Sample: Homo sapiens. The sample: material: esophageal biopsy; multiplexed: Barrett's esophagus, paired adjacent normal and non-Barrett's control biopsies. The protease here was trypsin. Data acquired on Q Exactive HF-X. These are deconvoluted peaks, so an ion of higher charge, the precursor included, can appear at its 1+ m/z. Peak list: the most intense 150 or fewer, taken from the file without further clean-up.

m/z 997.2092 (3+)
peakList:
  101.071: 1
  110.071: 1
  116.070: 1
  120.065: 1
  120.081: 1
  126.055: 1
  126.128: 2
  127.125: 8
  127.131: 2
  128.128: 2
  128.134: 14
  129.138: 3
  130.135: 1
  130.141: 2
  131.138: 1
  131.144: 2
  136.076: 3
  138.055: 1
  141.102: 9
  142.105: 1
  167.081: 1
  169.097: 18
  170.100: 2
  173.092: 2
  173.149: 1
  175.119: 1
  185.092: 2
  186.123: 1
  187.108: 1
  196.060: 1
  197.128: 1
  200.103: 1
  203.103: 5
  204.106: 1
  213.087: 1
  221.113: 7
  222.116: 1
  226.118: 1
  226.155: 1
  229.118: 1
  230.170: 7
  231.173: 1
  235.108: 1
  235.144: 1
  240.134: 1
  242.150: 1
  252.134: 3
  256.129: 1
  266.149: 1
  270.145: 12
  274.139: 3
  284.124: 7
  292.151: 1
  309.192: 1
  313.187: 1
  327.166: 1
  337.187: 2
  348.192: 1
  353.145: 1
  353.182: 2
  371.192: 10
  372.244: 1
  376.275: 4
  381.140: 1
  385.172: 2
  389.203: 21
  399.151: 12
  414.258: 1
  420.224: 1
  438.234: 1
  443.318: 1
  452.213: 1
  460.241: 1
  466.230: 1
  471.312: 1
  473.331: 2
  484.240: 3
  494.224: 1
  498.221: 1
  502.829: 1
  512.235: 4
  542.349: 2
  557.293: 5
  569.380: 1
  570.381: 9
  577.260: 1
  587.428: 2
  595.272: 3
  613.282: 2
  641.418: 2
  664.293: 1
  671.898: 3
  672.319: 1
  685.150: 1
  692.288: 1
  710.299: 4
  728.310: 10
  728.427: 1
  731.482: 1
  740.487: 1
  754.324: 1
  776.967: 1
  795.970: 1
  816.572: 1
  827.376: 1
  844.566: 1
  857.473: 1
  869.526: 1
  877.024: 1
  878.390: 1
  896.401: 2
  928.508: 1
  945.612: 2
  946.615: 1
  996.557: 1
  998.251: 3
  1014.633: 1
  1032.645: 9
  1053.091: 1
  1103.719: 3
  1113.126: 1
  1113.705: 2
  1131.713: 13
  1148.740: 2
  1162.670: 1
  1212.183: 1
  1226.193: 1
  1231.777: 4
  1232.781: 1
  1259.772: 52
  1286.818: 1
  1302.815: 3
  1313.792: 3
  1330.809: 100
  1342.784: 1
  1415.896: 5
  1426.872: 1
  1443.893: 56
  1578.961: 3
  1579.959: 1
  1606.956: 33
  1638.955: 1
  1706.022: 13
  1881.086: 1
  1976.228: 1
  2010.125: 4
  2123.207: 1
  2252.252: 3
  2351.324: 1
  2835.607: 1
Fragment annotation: 120.065 y1 +T | 221.113 y2 +T | 292.151 y3 +A | 389.203 y4 +P | 460.241 y5 +A | 557.293 y6 +P | 672.319 y7 +D | 587.428 b1 +[TMT6plex]-K[TMT6plex] | 731.482 b3 +GS | 844.566 b4 +I | 945.612 b5 +T | 1032.645 b6 +S | 1131.713 b7 +V | 1259.772 b8 +Q | 1330.809 b9 +A | 1443.893 b10 +I | 1606.956 b11 +Y | 1706.022 b12 +V | 203.103 y2-H2O | 274.139 y3-H2O | 371.192 y4-H2O | 1014.633 b6-H2O | 1113.705 b7-H2O | 1313.792 b9-NH3 | 1426.872 b10-NH3 | 816.572 a4 | 1103.719 a7 | 1231.777 a8 | 1302.815 a9 | 1415.896 a10 | 1578.961 a11 | 141.102 internal PA-CO | 169.097 internal PA | 173.092 internal AT | 185.092 internal DP-CO | 187.108 internal SV | 197.128 internal VP | 200.103 internal QA | 213.087 internal DP | 229.118 internal DL | 240.134 internal APA | 252.134 internal PAT-H2O | 266.149 internal PAP | 270.145 internal PAT | 284.124 internal PAD | 313.187 internal QAI | 337.187 internal PAPA | 348.192 internal AIY | 385.172 internal TDPA | 399.151 internal PADD | 438.234 internal PAPAT | 512.235 internal PADDL | 613.282 internal PADDLT | 101.071 Imm-Q | 136.076 Imm-Y | 230.170 cleaved tag | 126.128 reporter ion | 127.125 reporter ion | 127.131 reporter ion | 128.128 reporter ion | 128.134 reporter ion | 129.138 reporter ion | 130.135 reporter ion | 130.141 reporter ion | 131.138 reporter ion | 131.144 reporter ion | 142.105 internal PA-CO isotope | 170.100 internal PA isotope | 204.106 y2-H2O isotope | 222.116 y2 isotope | 231.173 cleaved tag isotope | 946.615 b5 isotope | 1232.781 a8 isotope | 1579.959 a11 isotope
Proposed sequence: [TMT6plex]-K[TMT6plex]GSITSVQAIYVPADDLTDPAPATT (prob. 0.99)
Monoisotopic mass: 2988.6061 Da
Mass error: -0.1 ppm
Explained intensity: 84%
Backbone bonds with an ion: 18 of 24
Protein match: ATP synthase F(1) complex subunit beta, mitochondrial (ATP5F1B, P06576)
Measured neutral mass: 2988.606 Da
Order taken from the database: G2-S3, P13-T18